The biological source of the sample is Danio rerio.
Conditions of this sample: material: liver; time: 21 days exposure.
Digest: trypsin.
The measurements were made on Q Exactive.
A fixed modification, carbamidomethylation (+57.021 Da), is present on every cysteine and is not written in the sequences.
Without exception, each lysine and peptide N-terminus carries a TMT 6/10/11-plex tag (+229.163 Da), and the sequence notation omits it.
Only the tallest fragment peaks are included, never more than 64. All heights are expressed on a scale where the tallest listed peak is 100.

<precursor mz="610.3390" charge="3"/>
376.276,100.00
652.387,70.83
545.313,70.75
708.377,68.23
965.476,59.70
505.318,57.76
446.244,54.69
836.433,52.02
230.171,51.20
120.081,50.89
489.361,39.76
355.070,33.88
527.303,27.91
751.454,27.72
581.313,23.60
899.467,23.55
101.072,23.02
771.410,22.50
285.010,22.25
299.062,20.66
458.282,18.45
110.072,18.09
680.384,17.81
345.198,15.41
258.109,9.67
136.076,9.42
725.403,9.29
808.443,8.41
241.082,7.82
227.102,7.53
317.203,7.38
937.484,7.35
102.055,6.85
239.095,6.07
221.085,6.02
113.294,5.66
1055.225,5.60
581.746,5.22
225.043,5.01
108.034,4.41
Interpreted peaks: y1 +K at 376.276, y2 +E at 505.318, y3 +F at 652.387, y4 +V at 751.454, b1 +S at 317.203, b2 +E at 446.244, b4 +YV at 708.377, b5 +Q at 836.433, b6 +E at 965.476, a3 at 581.313, a4 at 680.384, a5 at 808.443, a6 at 937.484, internal QE at 258.109, immonium Q at 101.072, immonium E at 102.055, immonium F at 120.081, immonium Y at 136.076, tag ion at 230.171
Likeliest peptide: SEYVQEIVFEK
Confidence: 90%
Lower-ranked matches: SEVYQEIVFEK 10%
These differ by one swap of neighbours.
Theoretical neutral mass: 1828.0024 Da
Precursor mass error: -4.0 ppm
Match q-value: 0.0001
Protein match: Glycogen debranching enzyme isoform X2 (agla, A0AC58H2E3)
Protein positions: 830-840
Neutral mass: 1827.995 Da
Residues whose order the peaks leave open: Y3-V4